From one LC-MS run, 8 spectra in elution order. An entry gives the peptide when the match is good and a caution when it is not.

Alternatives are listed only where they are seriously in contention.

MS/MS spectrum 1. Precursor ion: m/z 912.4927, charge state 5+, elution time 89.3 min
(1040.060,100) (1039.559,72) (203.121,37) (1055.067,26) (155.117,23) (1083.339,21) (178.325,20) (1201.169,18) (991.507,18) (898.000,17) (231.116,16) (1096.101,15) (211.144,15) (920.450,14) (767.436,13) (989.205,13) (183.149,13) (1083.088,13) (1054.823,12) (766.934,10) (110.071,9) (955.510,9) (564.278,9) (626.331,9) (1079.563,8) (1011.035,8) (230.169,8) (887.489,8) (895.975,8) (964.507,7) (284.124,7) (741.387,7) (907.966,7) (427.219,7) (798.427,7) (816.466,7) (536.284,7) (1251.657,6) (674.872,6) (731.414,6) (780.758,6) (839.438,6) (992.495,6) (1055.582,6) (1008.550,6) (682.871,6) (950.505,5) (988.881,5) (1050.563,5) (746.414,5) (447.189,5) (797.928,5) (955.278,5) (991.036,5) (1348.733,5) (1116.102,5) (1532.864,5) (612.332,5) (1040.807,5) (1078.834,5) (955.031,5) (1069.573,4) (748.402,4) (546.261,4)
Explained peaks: 920.450 y7 | 1348.733 y9 +K[TMT6plex]A | 674.872 y9++ | 731.414 y10++ +I | 1532.864 y11 +A | 766.934 y11++ | 816.466 y12++ +V | 898.000 y13++ +Y | 955.510 y14++ +D | 991.036 y15++ +A | 1039.559 y16++ +P | 1096.101 y17++ +I | 1201.169 y19++ +PI | 988.881 y24+++ | 231.116 b2 +VM | 741.387 b11++ | 797.928 b12++ +L | 1011.035 b16++ | 1079.563 b17++ +H | 203.121 a2 | 284.124 int PAD | 427.219 int PTLD | 447.189 int PADY | 564.278 int PTLDH | 110.071 H immonium | 230.169 intact tag | 767.436 y11++ M+1 | 798.427 b12++ M+1 | 1040.060 y16++ M+1
Possible peptides:
1. VMIGENVDEK[TMT6plex]HLPTLDHPIIPADYVAIK[TMT6plex]APMFSWPR (probable, 90%)
Chemical formula: C205[13C]8H331N49[15N]2O55S2
Bond coverage: 15 of 35
Organism: Homo sapiens
Precursor neutral mass: 4557.427 Da

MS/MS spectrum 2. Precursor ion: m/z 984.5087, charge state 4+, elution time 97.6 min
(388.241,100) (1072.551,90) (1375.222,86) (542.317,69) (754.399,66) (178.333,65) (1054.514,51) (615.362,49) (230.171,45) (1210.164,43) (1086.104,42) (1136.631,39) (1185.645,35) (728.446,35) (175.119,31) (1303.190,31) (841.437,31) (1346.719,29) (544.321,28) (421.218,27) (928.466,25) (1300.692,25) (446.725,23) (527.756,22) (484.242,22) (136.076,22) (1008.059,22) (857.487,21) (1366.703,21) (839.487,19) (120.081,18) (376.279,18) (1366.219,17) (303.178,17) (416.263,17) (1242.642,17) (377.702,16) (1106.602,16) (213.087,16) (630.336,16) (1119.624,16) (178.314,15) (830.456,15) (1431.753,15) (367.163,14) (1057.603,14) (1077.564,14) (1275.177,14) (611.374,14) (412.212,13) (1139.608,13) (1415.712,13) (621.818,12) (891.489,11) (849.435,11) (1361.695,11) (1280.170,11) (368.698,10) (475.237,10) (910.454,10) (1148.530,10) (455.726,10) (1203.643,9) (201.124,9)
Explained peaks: 175.119 y1 +R | 303.178 y2 +Q | 416.263 y3 +L | 544.321 y4 +Q | 615.362 y5 +A | 728.446 y6 +I | 857.487 y7 +E | 1185.645 y10 +ISQ | 1300.692 y11 +D | 1415.712 y12 +D | 1008.059 y15++ +K[TMT6plex]EL | 1057.603 y16++ +V | 1086.104 y17++ +G | 1136.631 y18++ +T | 1210.164 y19++ +F | 1303.190 y21++ +GE | 1346.719 y22++ +S | 1375.222 y23++ +G | 1431.753 y24++ +L | 388.241 b2 +[TMT6plex]-GT | 542.317 b4 +PG | 754.399 b6 +PD | 841.437 b7 +S | 928.466 b8 +S | 1242.642 b12 | 839.487 y7-H2O | 1366.219 y23-H2O++ | 1366.703 y23-NH3++ | 910.454 b8-H2O | 1054.514 b10-H2O | 201.124 int SL | 213.087 int PD | 367.163 int PGPD | 120.081 F immonium | 230.171 intact tag
Possible peptides:
1. [TMT6plex]-GTPGPDSSGSLGSGEFTGVK[TMT6plex]ELDDISQEIAQLQR as its M+1 isotope (secure, 99%)
Chemical formula: C162[13C]8H275N43[15N]2O61
Bond coverage: 24 of 33
Organism: Homo sapiens
Precursor neutral mass: 3934.006 Da (M+1 peak)

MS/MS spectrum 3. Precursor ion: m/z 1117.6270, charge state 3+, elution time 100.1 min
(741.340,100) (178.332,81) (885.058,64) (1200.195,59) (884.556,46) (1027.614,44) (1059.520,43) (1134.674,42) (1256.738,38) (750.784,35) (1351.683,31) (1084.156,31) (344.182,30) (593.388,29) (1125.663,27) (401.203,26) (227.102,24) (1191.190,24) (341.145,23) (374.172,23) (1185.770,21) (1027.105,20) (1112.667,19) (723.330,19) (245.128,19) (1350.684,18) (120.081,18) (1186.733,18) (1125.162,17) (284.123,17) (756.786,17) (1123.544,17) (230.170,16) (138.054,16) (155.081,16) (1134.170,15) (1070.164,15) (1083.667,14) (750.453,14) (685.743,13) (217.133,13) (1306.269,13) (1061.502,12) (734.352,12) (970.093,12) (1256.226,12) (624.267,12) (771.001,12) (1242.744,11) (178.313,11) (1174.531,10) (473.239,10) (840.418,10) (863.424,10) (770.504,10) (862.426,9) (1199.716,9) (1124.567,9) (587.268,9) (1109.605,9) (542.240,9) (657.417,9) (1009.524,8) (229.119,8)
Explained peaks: 344.182 y3 +PEV | 401.203 y4 +G | 587.268 y6 +GE | 741.340 y8 +PG | 840.418 y9 +V | 1185.770 b6 | 593.388 b6++ | 657.417 b7++ +Q | 770.504 b9++ +IL | 884.556 b11++ +LN[Deamidated] | 970.093 b13++ +GN | 1027.105 b14++ +N | 1083.667 b15++ +I | 1134.170 b16++ +T | 1199.716 b17++ +M | 1256.226 b18++ +L | 229.119 y2-H2O | 723.330 y8-H2O | 1125.162 b16-H2O++ | 1125.663 b16-NH3++ | 1191.190 b17-NH3++ | 284.123 int EGP | 341.145 int PGGE | 230.170 intact tag | 771.001 b9++ M+1 | 885.058 b11++ M+1 | 1027.614 b14++ M+1
Possible peptides:
1. [TMT6plex]-RITK[TMT6plex]LDQILLN[Deamidated]GNNITMLVPGGEGPEV (secure, 99%)
Chemical formula: C142[13C]8H254N36[15N]2O45S
Bond coverage: 14 of 26
Organism: Homo sapiens
Precursor neutral mass: 3349.859 Da

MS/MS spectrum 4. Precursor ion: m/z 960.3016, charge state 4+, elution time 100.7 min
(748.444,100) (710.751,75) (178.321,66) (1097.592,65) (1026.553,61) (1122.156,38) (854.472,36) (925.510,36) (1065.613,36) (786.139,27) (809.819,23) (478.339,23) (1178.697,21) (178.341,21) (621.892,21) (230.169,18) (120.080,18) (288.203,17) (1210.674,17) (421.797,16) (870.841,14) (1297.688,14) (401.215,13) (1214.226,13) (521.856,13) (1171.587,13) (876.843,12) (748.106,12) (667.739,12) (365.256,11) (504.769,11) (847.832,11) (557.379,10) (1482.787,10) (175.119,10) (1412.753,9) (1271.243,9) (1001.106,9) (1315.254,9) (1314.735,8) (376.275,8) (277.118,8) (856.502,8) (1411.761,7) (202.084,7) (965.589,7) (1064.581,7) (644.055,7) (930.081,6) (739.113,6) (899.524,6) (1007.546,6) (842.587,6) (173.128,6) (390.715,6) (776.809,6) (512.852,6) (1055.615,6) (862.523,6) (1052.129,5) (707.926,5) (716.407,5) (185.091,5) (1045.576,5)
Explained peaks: 175.119 y1 +R | 288.203 y2 +L | 854.472 y8 | 925.510 y9 +A | 1026.553 y10 +T | 1097.592 y11 +A | 1210.674 y12 +L | 1411.761 y14 +NS | 1482.787 y15 +A | 365.256 b3++ +[TMT6plex]-K[TMT6plex]AA | 842.587 b4 +I | 421.797 b4++ | 478.339 b5++ +I | 521.856 b6++ +S | 557.379 b7++ +A | 621.892 b8++ +E | 707.926 b10++ +GD | 965.589 b13++ +SK[TMT6plex]A | 644.055 b13+++ | 1001.106 b14++ +A | 667.739 b14+++ | 1065.613 b15++ +E | 710.751 b15+++ | 1122.156 b16++ +L | 748.444 b16+++ | 1178.697 b17++ +I | 786.139 b17+++ | 1214.226 b18++ +A | 809.819 b18+++ | 1271.243 b19++ +N | 847.832 b19+++ | 876.843 b20+++ +S | 390.715 y7-NH3++ | 512.852 b6-H2O++ | 202.084 int NS | 230.169 intact tag | 1412.753 y14 M+1
Possible peptides:
1. [TMT6plex]-K[TMT6plex]AAIISAEGDSK[TMT6plex]AAELIANSLATAGD[Dehydrated]GLIELR (favoured, 70%)
2. [TMT6plex]-K[TMT6plex]AAIISAEGDSK[TMT6plex]AAELIANSLATAGDGLIE[Dehydrated]LR (outside chance, 15%)
Organism: Homo sapiens
Precursor neutral mass: 3837.177 Da

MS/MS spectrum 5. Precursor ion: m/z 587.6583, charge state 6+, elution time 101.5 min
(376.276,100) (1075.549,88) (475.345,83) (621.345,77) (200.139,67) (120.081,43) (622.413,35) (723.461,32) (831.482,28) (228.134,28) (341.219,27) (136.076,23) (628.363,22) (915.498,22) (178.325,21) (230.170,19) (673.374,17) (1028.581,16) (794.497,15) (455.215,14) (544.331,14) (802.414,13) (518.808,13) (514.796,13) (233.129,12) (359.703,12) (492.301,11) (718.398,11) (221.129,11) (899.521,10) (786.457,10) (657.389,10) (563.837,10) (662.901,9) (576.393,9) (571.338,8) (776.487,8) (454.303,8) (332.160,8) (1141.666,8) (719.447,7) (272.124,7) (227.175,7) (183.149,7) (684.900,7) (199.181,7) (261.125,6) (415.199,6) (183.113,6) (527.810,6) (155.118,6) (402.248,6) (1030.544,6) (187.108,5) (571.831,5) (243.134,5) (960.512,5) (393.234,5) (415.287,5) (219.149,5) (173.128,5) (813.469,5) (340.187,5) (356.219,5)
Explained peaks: 376.276 y1 +K[TMT6plex] | 475.345 y2 +V | 622.413 y3 +F | 723.461 y4 +T | 794.497 y5 +A | 527.810 y7++ +PY | 228.134 b2 +NI | 341.219 b3 +I | 454.303 b4 +L | 563.837 b8++ | 628.363 b9++ +E | 684.900 b10++ +I | 776.487 y5-H2O | 518.808 y7-H2O++ | 200.139 a2 | 199.181 int II-CO | 227.175 int II | 233.129 int PY-CO | 243.134 int LE | 261.125 int PY | 272.124 int VGD | 332.160 int PYA | 356.219 int ILE | 415.287 int GK[TMT6plex] | 544.331 int EGK[TMT6plex] | 673.374 int EEGK[TMT6plex] | 120.081 F immonium | 136.076 Y immonium | 230.170 intact tag
Possible peptides:
1. NIILEEGK[TMT6plex]EILVGDVGQTVDDPYATFVK[TMT6plex] (probable, 90%)
Chemical formula: C154[13C]8H260N34[15N]2O50
Bond coverage: 12 of 27
Organism: Homo sapiens
Precursor neutral mass: 3519.906 Da

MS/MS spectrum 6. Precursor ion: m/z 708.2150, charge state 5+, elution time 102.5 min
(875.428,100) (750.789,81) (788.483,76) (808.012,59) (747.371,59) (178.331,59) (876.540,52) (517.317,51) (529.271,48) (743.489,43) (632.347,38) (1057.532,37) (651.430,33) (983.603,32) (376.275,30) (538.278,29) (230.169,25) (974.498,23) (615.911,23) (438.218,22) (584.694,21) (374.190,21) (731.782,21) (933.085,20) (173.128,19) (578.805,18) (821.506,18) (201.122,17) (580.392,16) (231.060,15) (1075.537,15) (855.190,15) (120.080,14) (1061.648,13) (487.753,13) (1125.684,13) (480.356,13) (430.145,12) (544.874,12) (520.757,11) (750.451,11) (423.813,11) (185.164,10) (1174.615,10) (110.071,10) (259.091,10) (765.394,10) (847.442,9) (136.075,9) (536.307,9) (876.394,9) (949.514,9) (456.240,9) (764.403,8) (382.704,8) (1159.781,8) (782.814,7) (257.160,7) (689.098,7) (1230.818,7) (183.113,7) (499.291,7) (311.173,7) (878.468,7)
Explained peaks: 376.275 y1 +K[TMT6plex] | 423.813 y3++ +LK[TMT6plex] | 480.356 y4++ +L | 544.874 y5++ +E | 1159.781 y6 +A | 580.392 y6++ | 1230.818 y7 +A | 615.911 y7++ | 651.430 y8++ +A | 743.489 y10++ +AL | 808.012 y11++ +E | 876.540 y12++ +H | 584.694 y12+++ | 933.085 y13++ +L | 983.603 y14++ +T | 689.098 y15+++ +V | 1061.648 y16++ +G | 731.782 y17+++ +A | 1125.684 y18++ +G | 750.789 y18+++ | 788.483 y19+++ +I | 821.506 y20+++ +V | 855.190 y21+++ +T | 517.317 b2 +[TMT6plex]-SK[Lactyl] | 632.347 b3 +D | 747.371 b4 +D | 374.190 b4++ | 875.428 b5 +Q | 438.218 b5++ | 974.498 b6 +V | 487.753 b6++ | 1075.537 b7 +T | 538.278 b7++ | 1174.615 b8 +V | 1057.532 b7-H2O | 529.271 b7-H2O++ | 578.805 b8-H2O++ | 173.128 int VT-CO | 183.113 int VT-H2O | 201.122 int VT | 231.060 int DD | 110.071 H immonium | 230.169 intact tag
Possible peptides:
1. [TMT6plex]-SK[Lactyl]DDQVTVIGAGVTLHEALAAAELLK[TMT6plex]K[TMT6plex] (favoured, 75%)
Precursor neutral mass: 3536.039 Da

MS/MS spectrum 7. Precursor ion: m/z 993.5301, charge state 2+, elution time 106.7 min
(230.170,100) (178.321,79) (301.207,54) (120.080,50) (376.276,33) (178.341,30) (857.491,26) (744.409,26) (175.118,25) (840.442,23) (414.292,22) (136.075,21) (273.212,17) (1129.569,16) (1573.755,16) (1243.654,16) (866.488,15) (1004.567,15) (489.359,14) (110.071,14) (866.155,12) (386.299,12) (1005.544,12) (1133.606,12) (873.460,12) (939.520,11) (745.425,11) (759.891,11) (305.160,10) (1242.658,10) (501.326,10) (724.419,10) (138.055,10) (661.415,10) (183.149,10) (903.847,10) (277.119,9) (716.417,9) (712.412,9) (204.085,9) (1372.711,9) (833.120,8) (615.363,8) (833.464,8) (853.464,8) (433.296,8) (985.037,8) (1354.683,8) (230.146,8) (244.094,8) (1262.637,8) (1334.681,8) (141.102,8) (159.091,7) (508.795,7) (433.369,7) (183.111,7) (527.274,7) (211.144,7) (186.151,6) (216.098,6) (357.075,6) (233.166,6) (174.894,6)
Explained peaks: 175.118 y1 +R | 724.419 y6 | 853.464 y7 +E | 1129.569 y9 +FE | 1242.658 y10 +L | 301.207 b1 +[TMT6plex]-A | 414.292 b2 +I | 501.326 b3 +S | 615.363 b4 +N | 744.409 b5 +E | 857.491 b6 +L | 1004.567 b7 +F | 1133.606 b8 +E | 1262.637 b9 +E | 305.160 y2-NH3 | 1354.683 y11-NH3 | 273.212 a1 | 386.299 a2 | 716.417 a5 | 120.080 F immonium | 230.170 intact tag | 1243.654 y10 M+1
Possible peptides:
1. [TMT6plex]-AISNELFEEAFAIFR (secure, 99%)
Chemical formula: C90[13C]4H141N20[15N]O26
Bond coverage: 10 of 14
Organism: Homo sapiens
Precursor neutral mass: 1985.046 Da

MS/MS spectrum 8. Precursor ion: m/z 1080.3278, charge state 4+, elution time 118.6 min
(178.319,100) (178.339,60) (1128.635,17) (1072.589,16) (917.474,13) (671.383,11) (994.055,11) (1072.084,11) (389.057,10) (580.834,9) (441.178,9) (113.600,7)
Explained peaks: 671.383 y6 | 580.834 b9++ | 994.055 b17++ | 1072.084 b19++ +VG | 1128.635 b20++ +I | 1072.589 b8-NH3
Possible peptides:
1. [TMT6plex]-RHEGLPGLAVQWGAIGDVGILVETMSTNDTIVSGTLPQR as its M+1 isotope (uncertain, 60%)
Precursor neutral mass: 4317.282 Da (M+1 peak)

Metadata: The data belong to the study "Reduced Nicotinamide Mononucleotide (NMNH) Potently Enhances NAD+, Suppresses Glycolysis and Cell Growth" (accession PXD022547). In terms of species, the sample is from Homo sapiens. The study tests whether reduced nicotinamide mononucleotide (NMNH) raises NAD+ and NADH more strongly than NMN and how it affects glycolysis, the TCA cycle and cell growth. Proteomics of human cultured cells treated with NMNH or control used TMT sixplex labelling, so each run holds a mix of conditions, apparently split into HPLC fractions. Proteins were digested with trypsin. Instrument used: Orbitrap Fusion Lumos. Fragmentation used: HCD.